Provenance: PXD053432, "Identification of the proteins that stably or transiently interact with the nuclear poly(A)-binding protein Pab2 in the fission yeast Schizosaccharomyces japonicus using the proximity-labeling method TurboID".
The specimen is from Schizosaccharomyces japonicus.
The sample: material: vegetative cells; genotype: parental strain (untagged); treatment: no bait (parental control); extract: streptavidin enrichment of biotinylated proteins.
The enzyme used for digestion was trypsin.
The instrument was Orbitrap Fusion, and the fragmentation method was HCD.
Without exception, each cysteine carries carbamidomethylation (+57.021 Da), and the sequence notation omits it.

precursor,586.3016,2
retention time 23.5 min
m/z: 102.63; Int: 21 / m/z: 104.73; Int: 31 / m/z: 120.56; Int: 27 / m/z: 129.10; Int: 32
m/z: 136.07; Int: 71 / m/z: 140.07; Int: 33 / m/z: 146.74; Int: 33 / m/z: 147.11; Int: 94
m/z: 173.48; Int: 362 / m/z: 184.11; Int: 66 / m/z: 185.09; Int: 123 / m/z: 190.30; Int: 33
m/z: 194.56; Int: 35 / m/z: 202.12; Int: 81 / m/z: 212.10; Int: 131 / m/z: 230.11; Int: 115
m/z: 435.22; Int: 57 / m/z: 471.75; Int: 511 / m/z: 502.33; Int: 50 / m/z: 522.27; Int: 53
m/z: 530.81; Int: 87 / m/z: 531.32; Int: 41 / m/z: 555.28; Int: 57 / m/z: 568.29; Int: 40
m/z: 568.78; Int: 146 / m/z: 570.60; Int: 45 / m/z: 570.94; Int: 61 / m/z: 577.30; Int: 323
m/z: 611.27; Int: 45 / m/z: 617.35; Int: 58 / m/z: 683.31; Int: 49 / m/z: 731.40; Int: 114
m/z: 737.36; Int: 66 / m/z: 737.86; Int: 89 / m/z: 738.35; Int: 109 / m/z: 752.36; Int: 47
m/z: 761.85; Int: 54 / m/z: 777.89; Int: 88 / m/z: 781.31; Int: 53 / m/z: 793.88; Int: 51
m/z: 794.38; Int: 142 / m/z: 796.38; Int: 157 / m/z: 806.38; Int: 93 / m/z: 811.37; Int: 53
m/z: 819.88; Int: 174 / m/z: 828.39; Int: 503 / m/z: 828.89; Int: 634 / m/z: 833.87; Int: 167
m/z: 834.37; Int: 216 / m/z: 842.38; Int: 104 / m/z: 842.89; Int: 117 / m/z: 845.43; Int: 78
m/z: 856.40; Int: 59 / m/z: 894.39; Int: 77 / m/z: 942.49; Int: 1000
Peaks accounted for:
129.10 → y1-18
147.11 → y1
202.12 → a2
212.10 → b2-18
230.11 → b2
471.75 → y8(2+)
502.33 → y4
522.27 → y9(2+)
577.30 → prec-18(2+)
617.35 → y5
731.40 → y6
781.31 → b7-18
845.43 → y7
894.39 → b8-18
942.49 → y8
Hits:
- QTPNNDELLK - 99%
Modifications: none; Molecular formula: C49H82N14O19; Theoretical neutral mass: 1170.5881 Da; Precursor error: +0.5 ppm; Share of listed intensity explained: 39%; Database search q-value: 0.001; Precursor neutral mass: 1170.589 Da; Residues the ladder does not order: E7-L9